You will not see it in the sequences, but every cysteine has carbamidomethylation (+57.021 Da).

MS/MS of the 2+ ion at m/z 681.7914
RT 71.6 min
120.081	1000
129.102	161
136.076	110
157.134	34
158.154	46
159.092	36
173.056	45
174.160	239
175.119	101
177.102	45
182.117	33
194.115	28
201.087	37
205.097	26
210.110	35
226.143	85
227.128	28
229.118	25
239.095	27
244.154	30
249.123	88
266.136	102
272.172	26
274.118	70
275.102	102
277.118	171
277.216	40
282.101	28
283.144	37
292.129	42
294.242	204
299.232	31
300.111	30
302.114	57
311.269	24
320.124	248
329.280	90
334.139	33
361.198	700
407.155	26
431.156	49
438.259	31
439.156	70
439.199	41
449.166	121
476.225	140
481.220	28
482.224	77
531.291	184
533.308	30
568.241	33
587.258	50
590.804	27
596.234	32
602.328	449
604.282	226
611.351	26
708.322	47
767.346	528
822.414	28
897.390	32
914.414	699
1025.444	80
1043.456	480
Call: DGFEFYQDWR (very strong, 99%)
Modified residues: none; Monoisotopic mass: 1361.5677 Da; Precursor mass error: +0.4 ppm; Bond coverage: 8 of 9; Protein: Alpha-1,2-mannosyltransferase MNN26 (MNN26, Q59R28); Species: Candida albicans; Precursor neutral mass: 1361.568 Da
Fragment assignments: {"120.081": "immonium F", "136.076": "immonium Y", "159.092": "immonium W", "173.056": "b2", "175.119": "y1", "177.102": "int(GF-CO)", "205.097": "int(GF)", "249.123": "int(FE-CO)", "277.118": "int(FE)", "292.129": "a3", "302.114": "b3-H2O", "320.124": "b3", "334.139": "int(GFE)", "361.198": "y2", "407.155": "int(YQD)", "431.156": "b4-H2O", "439.199": "int(FYQ)", "449.166": "b4", "476.225": "y3", "568.241": "a5", "587.258": "y4-NH3", "596.234": "b5", "604.282": "y4", "767.346": "y5", "897.390": "y6-NH3", "914.414": "y6", "1025.444": "y7-H2O", "1043.456": "y7"}

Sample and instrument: The sample was sourced from Candida albicans. Sample details: strain: SC5314; material: biofilm-derived extracellular vesicles; medium: RPMI 1640 with HEPES; time: 48 h biofilm growth. Enzyme: trypsin. The mass spectrometer used for acquisition was Q Exactive HF.